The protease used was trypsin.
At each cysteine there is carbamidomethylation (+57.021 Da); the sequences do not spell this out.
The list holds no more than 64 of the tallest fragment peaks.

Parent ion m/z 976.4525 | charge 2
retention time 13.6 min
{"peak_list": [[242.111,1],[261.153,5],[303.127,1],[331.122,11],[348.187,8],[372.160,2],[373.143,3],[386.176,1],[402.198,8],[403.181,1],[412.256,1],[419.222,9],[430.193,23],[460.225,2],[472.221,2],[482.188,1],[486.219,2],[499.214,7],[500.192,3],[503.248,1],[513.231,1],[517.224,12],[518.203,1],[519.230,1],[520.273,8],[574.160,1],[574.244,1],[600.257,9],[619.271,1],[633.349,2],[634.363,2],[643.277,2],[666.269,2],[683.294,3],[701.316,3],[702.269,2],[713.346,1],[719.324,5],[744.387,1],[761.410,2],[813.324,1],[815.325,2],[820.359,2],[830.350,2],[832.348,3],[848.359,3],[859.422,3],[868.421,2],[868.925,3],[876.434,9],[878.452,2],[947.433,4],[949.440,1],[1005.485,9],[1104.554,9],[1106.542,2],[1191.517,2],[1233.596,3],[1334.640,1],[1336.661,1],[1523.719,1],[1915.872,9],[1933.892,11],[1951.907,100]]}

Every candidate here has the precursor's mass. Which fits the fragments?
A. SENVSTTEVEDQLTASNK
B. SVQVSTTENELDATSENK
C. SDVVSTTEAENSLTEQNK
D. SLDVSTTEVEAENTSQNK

Answer: A

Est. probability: 0.99
Annotation: 1951.91 [precursor] | 430.19 [b4] | 517.22 [b5] | 331.12 [b3] | 876.43 [y8] | 1005.49 [y9] | 1104.55 [y10] | 600.26 [b6-H2O] | 419.22 [y4] | 348.19 [y3] | 402.20 [y4-NH3] | 520.27 [y5] | 499.21 [b5-H2O] | 719.32 [b7] | 261.15 [y2] | 947.43 [b9] | 500.19 [b5-NH3] | 701.32 [b7-H2O] | 848.36 [b8] | 868.93 [y16++ iso1] | 1233.60 [y11] | 859.42 [y8-NH3] | 761.41 [y7] | 633.35 [y6] | 868.42 [y16++] | 1191.52 [b11] | 486.22 [int EDQL] | 830.35 [b8-H2O] | 744.39 [y7-NH3] | 303.13 [a3] | 503.25 [y9++] | 1334.64 [y12]